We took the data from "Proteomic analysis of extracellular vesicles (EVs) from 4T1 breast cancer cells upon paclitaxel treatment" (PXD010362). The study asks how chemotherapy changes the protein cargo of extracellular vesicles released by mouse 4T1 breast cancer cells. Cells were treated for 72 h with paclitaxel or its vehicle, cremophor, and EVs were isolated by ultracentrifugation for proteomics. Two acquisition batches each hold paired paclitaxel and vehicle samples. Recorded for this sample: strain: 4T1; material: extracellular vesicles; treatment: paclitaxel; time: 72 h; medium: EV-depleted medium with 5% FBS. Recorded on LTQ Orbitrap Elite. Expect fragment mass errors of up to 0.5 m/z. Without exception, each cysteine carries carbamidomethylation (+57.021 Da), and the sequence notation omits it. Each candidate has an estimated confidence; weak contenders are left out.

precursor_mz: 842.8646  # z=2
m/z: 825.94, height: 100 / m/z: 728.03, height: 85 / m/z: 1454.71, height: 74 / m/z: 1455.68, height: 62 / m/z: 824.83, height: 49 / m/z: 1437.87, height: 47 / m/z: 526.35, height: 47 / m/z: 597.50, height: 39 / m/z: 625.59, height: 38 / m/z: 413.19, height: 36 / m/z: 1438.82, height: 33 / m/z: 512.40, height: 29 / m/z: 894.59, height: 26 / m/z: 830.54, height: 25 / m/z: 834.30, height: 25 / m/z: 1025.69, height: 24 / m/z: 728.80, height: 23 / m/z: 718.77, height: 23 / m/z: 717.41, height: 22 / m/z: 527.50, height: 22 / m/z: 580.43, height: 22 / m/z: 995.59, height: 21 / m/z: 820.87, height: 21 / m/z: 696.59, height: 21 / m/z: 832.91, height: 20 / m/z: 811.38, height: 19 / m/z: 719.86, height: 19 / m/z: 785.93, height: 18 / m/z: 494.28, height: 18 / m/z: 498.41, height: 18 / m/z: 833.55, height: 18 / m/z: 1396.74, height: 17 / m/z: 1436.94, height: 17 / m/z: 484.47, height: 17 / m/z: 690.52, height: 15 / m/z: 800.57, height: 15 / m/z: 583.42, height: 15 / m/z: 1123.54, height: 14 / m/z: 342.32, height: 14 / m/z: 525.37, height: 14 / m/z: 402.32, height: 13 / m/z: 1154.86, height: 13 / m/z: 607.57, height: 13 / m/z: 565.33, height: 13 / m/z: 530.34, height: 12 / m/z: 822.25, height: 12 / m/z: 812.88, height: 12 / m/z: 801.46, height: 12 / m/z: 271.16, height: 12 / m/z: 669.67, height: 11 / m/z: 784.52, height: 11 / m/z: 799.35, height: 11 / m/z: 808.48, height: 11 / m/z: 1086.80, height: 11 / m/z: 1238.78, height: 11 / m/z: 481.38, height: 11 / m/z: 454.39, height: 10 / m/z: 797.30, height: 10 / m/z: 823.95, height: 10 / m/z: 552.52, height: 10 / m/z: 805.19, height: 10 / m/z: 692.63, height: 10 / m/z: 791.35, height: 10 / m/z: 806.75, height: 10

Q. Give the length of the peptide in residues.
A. Peptide length = 14 residues.

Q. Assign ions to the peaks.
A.
728.03  b12++
1454.71  b12+
1455.68  b12+ 13C
894.59  y8+
830.54  b7-H2O+
834.30  prec-H2O++
1025.69  y9+
995.59  b8+
1396.74  y12+
690.52  y6+
1123.54  b9+
402.32  b3+
1154.86  y10+
271.16  b2-H2O+
1238.78  b10+
791.35  b6+

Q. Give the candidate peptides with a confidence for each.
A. CKLEEMGFKDTDPD
Probability correct: 99%

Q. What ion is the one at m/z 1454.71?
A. The ion b12+ gives the peak at m/z 1454.71; it corresponds to the first 12 residues (CKLEEMGFKDTD), charge 1+.